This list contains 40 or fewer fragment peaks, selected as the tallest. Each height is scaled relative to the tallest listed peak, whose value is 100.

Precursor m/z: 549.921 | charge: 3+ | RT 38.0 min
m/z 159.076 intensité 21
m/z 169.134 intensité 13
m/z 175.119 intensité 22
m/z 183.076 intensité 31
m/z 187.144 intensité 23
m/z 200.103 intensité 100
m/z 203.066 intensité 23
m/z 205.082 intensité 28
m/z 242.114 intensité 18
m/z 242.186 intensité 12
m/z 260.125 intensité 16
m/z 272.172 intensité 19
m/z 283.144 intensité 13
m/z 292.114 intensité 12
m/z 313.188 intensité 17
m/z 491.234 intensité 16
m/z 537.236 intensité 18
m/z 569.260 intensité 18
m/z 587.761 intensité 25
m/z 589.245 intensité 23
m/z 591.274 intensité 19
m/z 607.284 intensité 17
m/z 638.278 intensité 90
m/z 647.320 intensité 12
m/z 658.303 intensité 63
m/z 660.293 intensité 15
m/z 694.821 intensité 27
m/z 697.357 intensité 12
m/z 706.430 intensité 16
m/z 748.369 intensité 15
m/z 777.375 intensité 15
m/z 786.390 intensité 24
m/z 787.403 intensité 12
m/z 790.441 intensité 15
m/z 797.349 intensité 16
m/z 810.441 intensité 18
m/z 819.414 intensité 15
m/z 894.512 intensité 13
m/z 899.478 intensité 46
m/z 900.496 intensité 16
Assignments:
y1+ 175.119
y9++ 569.260
y12++ 694.821
b2+ 159.076
b3+ 260.125
b3-H2O+ 242.114
Proposed sequence: ASTGPPIWFPGDSC[+57.0215]R
Match confidence: 0.90
Calculated mass: 1646.7511 Da
Matched intensity: 13%
Cleavages seen: 4 of 14
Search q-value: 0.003
From protein: Phenylalanine--tRNA ligase beta subunit (Farsb, A0A9J7F7M2)
Protein positions: 537-551

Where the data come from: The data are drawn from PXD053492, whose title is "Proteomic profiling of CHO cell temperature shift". Organism: Cricetulus griseus. Conditions of this sample: strain: CHO-K1 (monoclonal antibody producing); material: cells; medium: SFM-II; treatment: 37 °C (no shift). Digestion protease: trypsin. The mass spectrometer used was Orbitrap Eclipse, with HCD as the fragmentation method.